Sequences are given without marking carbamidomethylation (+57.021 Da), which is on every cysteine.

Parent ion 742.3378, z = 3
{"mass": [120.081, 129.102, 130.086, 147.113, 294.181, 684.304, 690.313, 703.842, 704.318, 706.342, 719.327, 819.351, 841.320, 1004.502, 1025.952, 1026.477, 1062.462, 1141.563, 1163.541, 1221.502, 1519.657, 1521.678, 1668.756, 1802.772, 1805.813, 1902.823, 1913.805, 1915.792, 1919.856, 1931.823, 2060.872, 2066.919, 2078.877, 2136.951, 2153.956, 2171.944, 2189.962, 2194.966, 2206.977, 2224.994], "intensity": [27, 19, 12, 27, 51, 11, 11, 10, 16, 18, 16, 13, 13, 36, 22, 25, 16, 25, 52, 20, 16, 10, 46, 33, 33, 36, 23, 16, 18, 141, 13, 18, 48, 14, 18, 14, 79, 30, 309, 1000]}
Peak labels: 147.113 (y_1); 294.181 (y_2); 706.342 (y_6); 1004.502 (y_10); 1141.563 (y_11); 703.842 (y_13^2); 1521.678 (y_14); 1668.756 (y_15); 1805.813 (y_16); 1919.856 (y_17); 2066.919 (y_18); 2153.956 (y_19); 704.318 (b_6); 819.351 (b_7); 1221.502 (b_10); 1519.657 (b_14); 1802.772 (b_17); 1931.823 (b_18); 2078.877 (b_19); 129.102 (y_1-H2O); 130.086 (y_1-NH3); 1902.823 (y_17-NH3); 2136.951 (y_19-NH3); 1913.805 (b_18-H2O); 2060.872 (b_19-H2O); 2224.994 (precursor); 120.081 (imm(F))
Peptide call: ASFNHFDKDHGGALGPEEFK with a sodium ion in place of a proton (+21.982 Da); the site is not settled
Estimated confidence: 0.90

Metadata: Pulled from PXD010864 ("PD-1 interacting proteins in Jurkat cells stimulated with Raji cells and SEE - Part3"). Origin (species): Homo sapiens. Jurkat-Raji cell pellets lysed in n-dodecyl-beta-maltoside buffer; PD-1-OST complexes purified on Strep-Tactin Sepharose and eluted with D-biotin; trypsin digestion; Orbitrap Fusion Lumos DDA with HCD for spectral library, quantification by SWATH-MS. Conditions of this sample: strain: Jurkat T cells with Raji B cells; material: cell lysate; extract: Strep-Tactin affinity purification of PD-1 complexes. Digestion of the proteins employed trypsin. Measurements were performed with Orbitrap Fusion Lumos as the instrument. Peaks come from MaxQuant's processed lists, in which most multiply charged fragments are given as 1+.